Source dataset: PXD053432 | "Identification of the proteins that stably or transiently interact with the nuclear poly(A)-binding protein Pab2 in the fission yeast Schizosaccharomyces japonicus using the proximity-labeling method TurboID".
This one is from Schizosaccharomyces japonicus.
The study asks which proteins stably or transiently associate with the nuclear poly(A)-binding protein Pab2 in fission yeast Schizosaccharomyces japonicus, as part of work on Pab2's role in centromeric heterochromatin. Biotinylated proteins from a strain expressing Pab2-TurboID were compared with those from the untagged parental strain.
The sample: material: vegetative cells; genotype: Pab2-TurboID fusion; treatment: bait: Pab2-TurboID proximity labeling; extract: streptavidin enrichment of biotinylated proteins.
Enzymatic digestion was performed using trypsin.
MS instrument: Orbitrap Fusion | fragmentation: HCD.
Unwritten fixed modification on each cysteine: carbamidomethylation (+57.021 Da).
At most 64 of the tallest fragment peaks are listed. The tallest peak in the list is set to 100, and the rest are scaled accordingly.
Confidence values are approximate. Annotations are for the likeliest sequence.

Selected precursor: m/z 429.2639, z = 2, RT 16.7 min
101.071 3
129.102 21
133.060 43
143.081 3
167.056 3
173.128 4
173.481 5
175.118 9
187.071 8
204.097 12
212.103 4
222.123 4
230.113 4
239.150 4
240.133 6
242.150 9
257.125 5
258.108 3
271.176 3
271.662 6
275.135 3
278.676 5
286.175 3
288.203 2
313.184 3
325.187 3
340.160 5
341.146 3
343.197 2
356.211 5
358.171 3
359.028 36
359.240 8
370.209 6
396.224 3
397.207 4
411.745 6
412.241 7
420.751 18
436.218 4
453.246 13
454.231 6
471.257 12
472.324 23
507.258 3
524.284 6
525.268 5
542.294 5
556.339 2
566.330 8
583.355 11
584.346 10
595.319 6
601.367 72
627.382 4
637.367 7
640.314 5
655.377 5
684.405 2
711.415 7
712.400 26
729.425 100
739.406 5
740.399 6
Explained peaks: 729.425 [y6] | 601.367 [y5] | 712.400 [y6-NH3] | 472.324 [y4] | 420.751 [precursor-NH3(2+)] | 583.355 [y5-H2O] | 584.346 [y5-NH3] | 175.118 [y1] | 359.240 [y3] | 711.415 [y6-H2O] | 240.133 [b2-NH3] | 356.211 [y6-H2O(2+)] | 230.113 [internal QE-CO] | 239.150 [b2-H2O] | 101.071 [imm(Q)] | 258.108 [internal QE] | 271.176 [y2-NH3] | 288.203 [y2]
Proposed peptide: KQELALR
Conf.: very strong, 99%
Next best: nothing close
PTMs: none; Molecular formula: C37H68N12O11; Calculated mass: 856.5131 Da; Explained intensity: 49%; Backbone bonds with an ion: 6 of 6; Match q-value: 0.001; From protein: RNA-binding protein (rmn1, B6K5G4); Protein positions: 395-401; Observed mass: 856.513 Da; Stretches of unproven order: none